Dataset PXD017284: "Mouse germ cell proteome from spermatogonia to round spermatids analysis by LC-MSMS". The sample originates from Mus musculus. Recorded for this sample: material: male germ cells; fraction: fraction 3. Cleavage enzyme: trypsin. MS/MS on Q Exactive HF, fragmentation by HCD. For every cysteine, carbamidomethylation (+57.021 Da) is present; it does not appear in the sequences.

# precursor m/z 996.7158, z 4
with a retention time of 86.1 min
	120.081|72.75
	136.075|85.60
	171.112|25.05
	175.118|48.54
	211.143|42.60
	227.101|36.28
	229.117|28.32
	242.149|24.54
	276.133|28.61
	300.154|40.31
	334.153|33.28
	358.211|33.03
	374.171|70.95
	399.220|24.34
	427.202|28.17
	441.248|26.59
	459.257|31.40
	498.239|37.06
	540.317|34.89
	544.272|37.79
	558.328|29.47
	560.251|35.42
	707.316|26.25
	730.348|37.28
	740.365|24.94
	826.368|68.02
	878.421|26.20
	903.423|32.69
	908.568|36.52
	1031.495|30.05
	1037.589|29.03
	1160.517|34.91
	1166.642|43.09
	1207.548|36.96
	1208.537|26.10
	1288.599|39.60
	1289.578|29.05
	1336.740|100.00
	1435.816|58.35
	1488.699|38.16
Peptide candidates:
1. LGEVSVESENYIQAVEEFQACLSLQEQYLEAHDR (prob. 90%)
Modified residues: only the fixed ones
Chemical formula: C172H263N45O62S
Precursor mass error: -4.8 ppm
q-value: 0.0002
Measured neutral mass: 3982.834 Da
Fragment matches: 120.081 Imm-F; 136.075 Imm-Y; 171.112 b(2); 175.118 y(1); 300.154 b(3); 399.220 b(4); 427.202 y(3); 498.239 y(4); 740.365 y(6); 903.423 y(7); 1031.495 y(8); 1160.517 y(9); 1207.548 b(11); 1288.599 y(10); 1488.699 y(12)